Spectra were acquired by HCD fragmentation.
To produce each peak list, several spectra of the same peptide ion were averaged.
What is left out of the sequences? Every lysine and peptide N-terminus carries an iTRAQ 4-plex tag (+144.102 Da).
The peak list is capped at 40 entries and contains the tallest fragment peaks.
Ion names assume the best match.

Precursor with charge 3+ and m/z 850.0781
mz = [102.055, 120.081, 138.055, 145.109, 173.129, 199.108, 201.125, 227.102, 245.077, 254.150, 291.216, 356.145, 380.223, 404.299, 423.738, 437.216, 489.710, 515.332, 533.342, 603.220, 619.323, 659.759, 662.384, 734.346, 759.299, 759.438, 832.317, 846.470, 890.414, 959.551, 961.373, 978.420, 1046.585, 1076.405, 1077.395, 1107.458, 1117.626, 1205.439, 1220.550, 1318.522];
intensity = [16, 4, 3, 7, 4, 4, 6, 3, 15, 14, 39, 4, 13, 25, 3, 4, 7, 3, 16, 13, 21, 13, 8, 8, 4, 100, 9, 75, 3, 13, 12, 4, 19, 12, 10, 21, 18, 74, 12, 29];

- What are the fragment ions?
  y1 +K	291.216
y2 +L	404.299
y3 +E	533.342
y4 +E	662.384
y5 +P	759.438
y5 2+	380.223
y6 +S	846.470
y6 2+	423.738
y7 +L	959.551
y8 +S	1046.585
y9 +A	1117.626
b2 +YE	437.216
b6	961.373
b7 +D	1076.405
b8 +E	1205.439
b9 +L	1318.522
y3-H2O	515.332
b4-H3PO4	619.323
b5-H3PO4	734.346
b7-H3PO4	978.420
b8-H3PO4	1107.458
b9-H3PO4	1220.550
int(SL-CO)	173.129
int(PE-CO)	199.108
int(SL)	201.125
int(PE)	227.102
int(DE)	245.077
int(PEE)	356.145
imm E	102.055
tag ion	145.109
b7 13C	1077.395

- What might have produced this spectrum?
  YES[+79.9663]IDEDELLASLSPEELK (prob. 99%)